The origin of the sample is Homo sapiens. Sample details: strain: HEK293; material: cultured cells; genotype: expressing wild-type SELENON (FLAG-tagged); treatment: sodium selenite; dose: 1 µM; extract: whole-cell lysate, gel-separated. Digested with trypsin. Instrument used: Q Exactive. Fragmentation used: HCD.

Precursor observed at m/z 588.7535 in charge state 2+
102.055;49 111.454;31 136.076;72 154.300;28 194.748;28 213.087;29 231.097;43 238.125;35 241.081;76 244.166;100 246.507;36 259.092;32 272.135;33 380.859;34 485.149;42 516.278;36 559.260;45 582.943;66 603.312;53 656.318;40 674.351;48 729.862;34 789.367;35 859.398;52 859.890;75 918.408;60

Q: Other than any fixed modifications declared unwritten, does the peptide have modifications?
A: The answer is no.

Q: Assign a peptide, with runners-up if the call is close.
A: EEEDASGSQPK
Match probability: 99%

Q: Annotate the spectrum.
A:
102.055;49 [a1] 111.454;31 [unassigned] 136.076;72 [unassigned] 154.300;28 [unassigned] 194.748;28 [unassigned] 213.087;29 [unassigned] 231.097;43 [a2] 238.125;35 [unassigned] 241.081;76 [b2-H2O] 244.166;100 [y2] 246.507;36 [unassigned] 259.092;32 [b2] 272.135;33 [unassigned] 380.859;34 [unassigned] 485.149;42 [b4-H2O] 516.278;36 [y5] 559.260;45 [unassigned] 582.943;66 [unassigned] 603.312;53 [y6] 656.318;40 [unassigned] 674.351;48 [y7] 729.862;34 [unassigned] 789.367;35 [y8] 859.398;52 [unassigned] 859.890;75 [unassigned] 918.408;60 [y9]

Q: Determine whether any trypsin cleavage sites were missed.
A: No site was missed.

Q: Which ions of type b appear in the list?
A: b2.